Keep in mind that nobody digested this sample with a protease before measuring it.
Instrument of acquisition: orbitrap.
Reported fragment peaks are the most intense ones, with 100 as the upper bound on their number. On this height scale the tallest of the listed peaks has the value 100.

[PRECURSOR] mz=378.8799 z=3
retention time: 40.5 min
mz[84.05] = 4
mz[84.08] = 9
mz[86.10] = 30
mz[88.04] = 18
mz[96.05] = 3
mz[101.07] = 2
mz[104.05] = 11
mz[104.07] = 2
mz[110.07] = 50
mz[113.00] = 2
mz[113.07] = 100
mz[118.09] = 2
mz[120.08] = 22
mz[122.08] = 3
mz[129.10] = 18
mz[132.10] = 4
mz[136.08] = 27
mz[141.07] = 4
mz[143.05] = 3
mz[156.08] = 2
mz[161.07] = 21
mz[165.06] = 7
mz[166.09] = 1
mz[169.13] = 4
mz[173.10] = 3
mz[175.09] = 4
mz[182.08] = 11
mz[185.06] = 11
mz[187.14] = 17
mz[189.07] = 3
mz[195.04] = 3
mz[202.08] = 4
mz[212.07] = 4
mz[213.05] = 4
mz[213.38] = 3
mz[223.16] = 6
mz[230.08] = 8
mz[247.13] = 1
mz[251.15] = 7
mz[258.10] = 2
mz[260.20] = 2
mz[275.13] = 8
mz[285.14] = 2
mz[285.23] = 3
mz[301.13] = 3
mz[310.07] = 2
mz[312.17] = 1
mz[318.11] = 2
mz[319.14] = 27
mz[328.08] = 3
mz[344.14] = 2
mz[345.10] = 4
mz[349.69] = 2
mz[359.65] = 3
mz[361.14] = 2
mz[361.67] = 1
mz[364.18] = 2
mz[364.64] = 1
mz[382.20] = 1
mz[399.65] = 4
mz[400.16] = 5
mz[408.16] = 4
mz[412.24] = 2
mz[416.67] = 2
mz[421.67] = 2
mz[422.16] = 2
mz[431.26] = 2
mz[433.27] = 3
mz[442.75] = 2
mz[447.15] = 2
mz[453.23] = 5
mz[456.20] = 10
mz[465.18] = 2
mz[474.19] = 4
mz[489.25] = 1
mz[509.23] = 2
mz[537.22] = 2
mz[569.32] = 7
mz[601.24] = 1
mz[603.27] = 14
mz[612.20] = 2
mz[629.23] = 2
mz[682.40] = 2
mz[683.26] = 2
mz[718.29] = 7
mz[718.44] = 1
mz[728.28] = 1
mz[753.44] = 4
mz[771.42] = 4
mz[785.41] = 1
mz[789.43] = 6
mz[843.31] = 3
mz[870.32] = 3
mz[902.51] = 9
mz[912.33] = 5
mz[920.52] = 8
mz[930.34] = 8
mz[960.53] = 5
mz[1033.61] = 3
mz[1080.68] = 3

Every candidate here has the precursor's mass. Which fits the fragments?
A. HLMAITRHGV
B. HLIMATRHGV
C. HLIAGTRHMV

HLMAITRHGV (A). Count of matched b and y ions: 11 for A, 7 for B and 3 for C.

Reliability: very high, 99%
Assignments: 110.07 [immonium H], 86.10 [immonium L/I], 104.05 [immonium M], 569.32 [y5], 251.15 [b2], 223.16 [a2], 453.23 [b4], 960.53 [b8], 753.44 [y7], 364.18 [b3-H2O], 118.09 [y1], 442.75 [y8²⁺], 412.24 [b7²⁺], 682.40 [y6], 312.17 [y3], 382.20 [b3]